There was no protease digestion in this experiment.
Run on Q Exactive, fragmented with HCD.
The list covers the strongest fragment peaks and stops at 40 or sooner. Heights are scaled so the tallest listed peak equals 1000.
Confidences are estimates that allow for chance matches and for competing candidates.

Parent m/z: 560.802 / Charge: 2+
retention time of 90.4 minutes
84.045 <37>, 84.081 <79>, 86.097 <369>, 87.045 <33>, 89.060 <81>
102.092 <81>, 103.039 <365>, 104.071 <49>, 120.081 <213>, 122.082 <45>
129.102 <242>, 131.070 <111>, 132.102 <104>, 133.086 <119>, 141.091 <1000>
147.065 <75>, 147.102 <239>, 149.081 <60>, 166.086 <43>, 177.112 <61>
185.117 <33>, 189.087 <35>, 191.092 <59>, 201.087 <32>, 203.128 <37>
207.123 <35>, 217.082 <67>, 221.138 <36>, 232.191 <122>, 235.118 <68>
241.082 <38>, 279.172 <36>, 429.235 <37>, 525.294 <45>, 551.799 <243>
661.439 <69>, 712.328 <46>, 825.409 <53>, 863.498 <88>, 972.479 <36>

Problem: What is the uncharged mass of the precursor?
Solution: By the relation M = (m/z − 1.00728) × 2, M is 1119.589 Da.

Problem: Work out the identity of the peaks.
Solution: 132.10 [y1], 279.17 [y2], 661.44 [y5], 863.50 [y7], 241.08 [b2-NH3], 712.33 [b6-NH3], 825.41 [b7-NH3], 972.48 [b8-NH3], 551.80 [precursor-H2O++], 84.05 [immonium E-H2O], 86.10 [immonium L/I], 120.08 [immonium F]

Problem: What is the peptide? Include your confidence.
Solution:
* QESDLRLFL (99%)

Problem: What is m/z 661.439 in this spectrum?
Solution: Ion y5 is the peak at m/z 661.439: the last 5 residues (LRLFL), charge 1+.

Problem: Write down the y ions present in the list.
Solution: y1, y2, y5 and y7.

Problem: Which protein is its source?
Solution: NACHT, LRR and PYD domains-containing protein 2 (NLRP2, Q9NX02), residues 476 to 484 (other genes whose proteins hold it: 1).